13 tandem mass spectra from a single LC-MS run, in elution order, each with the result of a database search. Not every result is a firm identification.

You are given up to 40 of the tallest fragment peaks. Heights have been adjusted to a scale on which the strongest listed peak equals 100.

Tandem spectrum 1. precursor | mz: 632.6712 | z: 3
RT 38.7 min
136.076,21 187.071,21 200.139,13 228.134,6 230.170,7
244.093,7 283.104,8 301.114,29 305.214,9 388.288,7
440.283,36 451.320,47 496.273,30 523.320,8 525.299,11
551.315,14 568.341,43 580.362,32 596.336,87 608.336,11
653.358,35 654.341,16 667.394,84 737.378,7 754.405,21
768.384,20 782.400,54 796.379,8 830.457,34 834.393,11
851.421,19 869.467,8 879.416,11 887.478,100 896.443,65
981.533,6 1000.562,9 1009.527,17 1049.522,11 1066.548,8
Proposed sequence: not identified
Measured neutral mass: 1894.992 Da

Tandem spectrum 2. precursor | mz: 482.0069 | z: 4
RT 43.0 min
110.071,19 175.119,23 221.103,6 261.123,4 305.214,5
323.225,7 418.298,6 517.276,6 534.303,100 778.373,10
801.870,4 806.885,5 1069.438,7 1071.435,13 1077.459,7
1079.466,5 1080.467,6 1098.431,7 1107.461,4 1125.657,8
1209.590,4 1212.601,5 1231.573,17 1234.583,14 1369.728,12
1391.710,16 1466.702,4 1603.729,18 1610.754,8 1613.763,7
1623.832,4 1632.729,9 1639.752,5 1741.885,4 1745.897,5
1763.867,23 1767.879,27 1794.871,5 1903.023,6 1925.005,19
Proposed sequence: [+304.2071]-C[+57.0215]LK[+304.2071]DEDPYVR, carrying a sodium ion in place of a proton (+21.982 Da) at an undetermined site 0.40
Measured neutral mass: 1923.998 Da
Marked peaks:
y1: 175.119
cleaved tag: 305.214
y4-NH3: 517.276
y4: 534.303
b4: 1125.657
b6: 1391.710
precursor: 1925.005

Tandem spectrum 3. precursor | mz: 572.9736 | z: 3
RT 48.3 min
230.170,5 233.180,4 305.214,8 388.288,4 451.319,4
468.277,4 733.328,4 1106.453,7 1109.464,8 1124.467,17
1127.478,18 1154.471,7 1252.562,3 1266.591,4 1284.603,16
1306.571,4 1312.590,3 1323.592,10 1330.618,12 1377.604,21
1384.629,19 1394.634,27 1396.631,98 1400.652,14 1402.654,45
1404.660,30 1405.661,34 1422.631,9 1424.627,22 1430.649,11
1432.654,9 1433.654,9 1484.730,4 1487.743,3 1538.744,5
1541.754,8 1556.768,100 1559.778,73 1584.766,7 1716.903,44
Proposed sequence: unidentified
Measured neutral mass: 1715.899 Da

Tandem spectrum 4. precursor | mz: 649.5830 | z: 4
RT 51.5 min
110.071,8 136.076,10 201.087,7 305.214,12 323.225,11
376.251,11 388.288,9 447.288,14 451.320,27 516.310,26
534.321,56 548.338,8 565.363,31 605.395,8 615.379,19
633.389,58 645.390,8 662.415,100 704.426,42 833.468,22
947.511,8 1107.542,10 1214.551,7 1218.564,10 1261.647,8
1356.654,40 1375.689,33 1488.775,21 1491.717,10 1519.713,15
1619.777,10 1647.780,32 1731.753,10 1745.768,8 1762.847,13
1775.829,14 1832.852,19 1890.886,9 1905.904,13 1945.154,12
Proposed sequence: no confident match
Measured neutral mass: 2594.303 Da

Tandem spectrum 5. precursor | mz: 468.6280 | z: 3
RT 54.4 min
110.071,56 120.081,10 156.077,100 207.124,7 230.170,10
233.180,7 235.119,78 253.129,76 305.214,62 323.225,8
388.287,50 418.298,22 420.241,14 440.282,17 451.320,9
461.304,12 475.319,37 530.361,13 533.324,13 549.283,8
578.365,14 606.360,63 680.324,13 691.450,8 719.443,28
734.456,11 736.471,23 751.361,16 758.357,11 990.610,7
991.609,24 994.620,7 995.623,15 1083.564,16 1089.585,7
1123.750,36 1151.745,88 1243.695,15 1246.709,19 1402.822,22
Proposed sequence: [+304.2071]-LGMLK[+304.2071]PH 0.99
Formula: C52[13C]14H112N12[15N]4O14S
Source protein: WD repeat-containing protein 7 (Wdr7, Q9ERH3)
Taxon: Rattus norvegicus
Measured neutral mass: 1402.862 Da
Marked peaks:
imm. H: 110.071
y1: 156.077
y2-H2O: 235.119
y2: 253.129
cleaved tag: 305.214
b1: 418.298
b2: 475.319
internal K[+304.2071]P: 530.361
a3: 578.365
b3: 606.360
a4: 691.450
b4: 719.443
internal GMLK[+304.2071]: 734.456
a5: 1123.750
b5: 1151.745

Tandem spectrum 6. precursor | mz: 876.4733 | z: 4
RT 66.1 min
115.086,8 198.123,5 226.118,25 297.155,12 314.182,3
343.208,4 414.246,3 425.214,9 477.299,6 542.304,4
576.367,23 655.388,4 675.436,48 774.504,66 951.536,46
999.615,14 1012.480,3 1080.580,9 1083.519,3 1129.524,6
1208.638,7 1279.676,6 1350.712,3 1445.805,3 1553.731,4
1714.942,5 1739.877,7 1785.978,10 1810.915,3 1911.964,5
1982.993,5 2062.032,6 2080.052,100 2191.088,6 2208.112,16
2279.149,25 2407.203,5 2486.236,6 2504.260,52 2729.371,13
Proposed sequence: not identified
Measured neutral mass: 3501.864 Da

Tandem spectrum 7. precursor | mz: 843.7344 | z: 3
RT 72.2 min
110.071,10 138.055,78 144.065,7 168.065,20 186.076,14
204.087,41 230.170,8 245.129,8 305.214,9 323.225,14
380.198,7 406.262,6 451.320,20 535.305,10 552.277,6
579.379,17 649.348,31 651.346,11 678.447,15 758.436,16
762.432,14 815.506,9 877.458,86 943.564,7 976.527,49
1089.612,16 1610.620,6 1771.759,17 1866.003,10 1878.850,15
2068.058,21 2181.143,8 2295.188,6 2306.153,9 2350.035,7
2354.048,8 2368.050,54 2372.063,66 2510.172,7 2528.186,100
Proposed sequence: [+304.2071]-SC[+57.0215]VPSC[+57.0215]FETVYDGYSK[+304.2071], carrying a sodium ion in place of a proton (+21.982 Da) at an undetermined site 0.40
Measured neutral mass: 2528.181 Da
Marked peaks:
cleaved tag: 305.214
y1: 451.320
b2: 552.277
b3: 651.346
y4: 758.436
b12: 1771.759
y13: 1878.850

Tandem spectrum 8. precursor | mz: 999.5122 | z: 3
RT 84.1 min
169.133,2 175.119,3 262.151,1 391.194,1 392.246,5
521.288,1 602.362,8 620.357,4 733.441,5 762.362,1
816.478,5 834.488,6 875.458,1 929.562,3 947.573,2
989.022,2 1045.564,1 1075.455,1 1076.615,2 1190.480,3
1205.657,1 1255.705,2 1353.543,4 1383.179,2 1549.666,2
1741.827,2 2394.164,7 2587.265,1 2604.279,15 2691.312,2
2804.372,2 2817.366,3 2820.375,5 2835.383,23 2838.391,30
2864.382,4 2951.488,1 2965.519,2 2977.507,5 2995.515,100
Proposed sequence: [+304.2071]-SPGGSSGGEGALIGSGGSPLGLGTDIGGSIR + a sodium ion in place of a proton (+21.982 Da) (site open) 0.40
Measured neutral mass: 2995.515 Da
Marked peaks:
y1: 175.119
b1: 392.246
y6: 602.362
y9: 875.458
y11: 1045.564
y13: 1255.705
b18: 1741.827
y30-H2O: 2587.265
b28-H2O: 2604.279
b29-H2O: 2691.312

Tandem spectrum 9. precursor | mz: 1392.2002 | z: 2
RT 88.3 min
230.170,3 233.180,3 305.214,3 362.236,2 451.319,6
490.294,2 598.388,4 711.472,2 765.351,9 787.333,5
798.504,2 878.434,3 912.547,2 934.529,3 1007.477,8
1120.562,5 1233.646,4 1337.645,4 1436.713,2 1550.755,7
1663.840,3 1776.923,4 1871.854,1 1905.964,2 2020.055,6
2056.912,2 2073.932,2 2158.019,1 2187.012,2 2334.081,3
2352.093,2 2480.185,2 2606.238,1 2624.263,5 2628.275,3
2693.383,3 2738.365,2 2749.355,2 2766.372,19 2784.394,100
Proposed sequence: [+304.2071]-GQC[+57.0215]DLELINVC[+57.0215]NENSLFK[+304.2071] plus a sodium ion in place of a proton (+21.982 Da), site not determined 0.90
Source protein: Clathrin heavy chain 1 (Cltc, P11442)
Taxon: Rattus norvegicus
Measured neutral mass: 2782.386 Da
Marked peaks:
cleaved tag: 305.214
b1: 362.236
y1: 451.319
b2: 490.294
y2: 598.388
y3: 711.472
b4: 765.351
y4: 798.504
b5: 878.434
y5: 912.547
b6: 1007.477
b7: 1120.562
b8: 1233.646
y8: 1337.645
y9: 1436.713
y10: 1550.755
y11: 1663.840
y12: 1776.923
b13: 1871.854
y13: 1905.964

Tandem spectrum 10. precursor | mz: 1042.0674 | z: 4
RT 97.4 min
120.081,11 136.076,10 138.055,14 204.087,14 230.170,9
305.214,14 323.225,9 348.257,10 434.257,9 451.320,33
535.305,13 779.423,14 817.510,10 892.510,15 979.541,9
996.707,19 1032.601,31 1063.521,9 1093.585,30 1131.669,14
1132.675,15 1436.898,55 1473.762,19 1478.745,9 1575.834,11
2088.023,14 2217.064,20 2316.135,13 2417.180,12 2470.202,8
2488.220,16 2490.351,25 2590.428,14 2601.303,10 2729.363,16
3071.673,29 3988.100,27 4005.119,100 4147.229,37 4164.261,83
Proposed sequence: [+304.2071]-ETPFLSNPGTNLVFEDEVTALQPEVDK[+304.2071]LK[+304.2071] with a sodium ion in place of a proton (+21.982 Da); the site is not settled 0.90
Source protein: 5'-nucleotidase (Nt5e, P21588)
Taxon: Rattus norvegicus
Measured neutral mass: 4164.240 Da
Marked peaks:
imm. F: 120.081
cleaved tag: 305.214
b1: 434.257
y1: 451.320
b2: 535.305
b4: 779.423
b5: 892.510
b6: 979.541
y3: 996.707
b7: 1093.585
y7: 1436.898
b12: 1575.834
b16: 2088.023
b17: 2217.064
b18: 2316.135
b19: 2417.180
b20-H2O: 2470.202
b20: 2488.220
y17: 2590.428
b21: 2601.303
b22: 2729.363

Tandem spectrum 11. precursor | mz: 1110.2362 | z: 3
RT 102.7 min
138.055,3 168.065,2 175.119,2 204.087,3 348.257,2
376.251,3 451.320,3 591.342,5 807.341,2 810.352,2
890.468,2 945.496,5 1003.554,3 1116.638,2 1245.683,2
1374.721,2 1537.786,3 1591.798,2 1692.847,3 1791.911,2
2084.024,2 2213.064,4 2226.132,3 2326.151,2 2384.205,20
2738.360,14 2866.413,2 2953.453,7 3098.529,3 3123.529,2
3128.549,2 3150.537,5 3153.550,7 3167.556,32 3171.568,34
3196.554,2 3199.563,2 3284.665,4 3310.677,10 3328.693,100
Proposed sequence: unknown
Measured neutral mass: 3327.687 Da

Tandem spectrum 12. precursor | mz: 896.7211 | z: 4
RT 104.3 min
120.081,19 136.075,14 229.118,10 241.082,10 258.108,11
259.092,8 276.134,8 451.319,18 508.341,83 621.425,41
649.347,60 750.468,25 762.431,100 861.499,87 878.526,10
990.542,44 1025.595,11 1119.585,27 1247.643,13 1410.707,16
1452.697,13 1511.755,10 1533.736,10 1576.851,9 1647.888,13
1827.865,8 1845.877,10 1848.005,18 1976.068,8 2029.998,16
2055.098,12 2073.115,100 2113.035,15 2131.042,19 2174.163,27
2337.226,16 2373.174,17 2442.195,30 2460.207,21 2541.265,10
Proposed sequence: [+304.2071]-TNEIVEEQYTPQSLATLESVFQELGK[+304.2071], carrying a sodium ion in place of a proton (+21.982 Da) at an undetermined site 0.90
Measured neutral mass: 3582.855 Da
Marked peaks:
imm. F: 120.081
imm. Y: 136.075
internal VE: 229.118
internal EE-H2O: 241.082
internal EQ: 258.108
internal EE: 259.092
internal FQ: 276.134
y1: 451.319
y2: 508.341
y3: 621.425
b3: 649.347
y4: 750.468
b4: 762.431
b5: 861.499
y5: 878.526
b6: 990.542
y6: 1025.595
b7: 1119.585
b8: 1247.643
b9: 1410.707
b10: 1511.755
y11: 1576.851
y12: 1647.888
y14: 1848.005
y15: 1976.068
y16-H2O: 2055.098
y16: 2073.115
y17: 2174.163
y18: 2337.226
b18: 2373.174
b19-H2O: 2442.195
b19: 2460.207
b20-H2O: 2541.265

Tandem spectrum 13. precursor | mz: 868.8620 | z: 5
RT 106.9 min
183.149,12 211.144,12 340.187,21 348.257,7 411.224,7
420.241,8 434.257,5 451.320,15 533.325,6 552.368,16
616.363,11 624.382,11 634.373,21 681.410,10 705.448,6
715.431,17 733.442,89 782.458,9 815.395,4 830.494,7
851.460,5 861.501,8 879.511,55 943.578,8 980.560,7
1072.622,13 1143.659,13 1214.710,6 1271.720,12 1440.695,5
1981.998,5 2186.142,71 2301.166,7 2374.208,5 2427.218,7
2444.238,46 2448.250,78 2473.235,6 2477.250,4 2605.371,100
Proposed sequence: [+304.2071]-EVTVPLEAAGPLVSDMTAILETEMTLGGGTATPTETK[+304.2071] at M+1 0.90
Formula: C176[13C]14H318N40[15N]4O65S2
Source protein: Microtubule-associated protein 4 (Map4, Q5M7W5)
Taxon: Rattus norvegicus
Measured neutral mass: 4339.274 Da (M+1 peak)
Marked peaks:
internal PL-CO: 183.149
internal PL: 211.144
internal PLE: 340.187
internal PLEA: 411.224
b1: 434.257
y1: 451.320
b2: 533.325
y2: 552.368
b3-H2O: 616.363
b3: 634.373
y3: 681.410
a4: 705.448
b4-H2O: 715.431
b4: 733.442
y4: 782.458
b5: 830.494
y5-H2O: 861.501
y5: 879.511
b6: 943.578
y6: 980.560
b7: 1072.622
b8: 1143.659
b10: 1271.720

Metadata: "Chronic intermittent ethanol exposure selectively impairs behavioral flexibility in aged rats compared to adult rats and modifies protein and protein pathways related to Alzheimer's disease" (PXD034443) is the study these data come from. Species of origin: Rattus norvegicus. Cleavage enzyme: trypsin. Instrument = Q Exactive HF.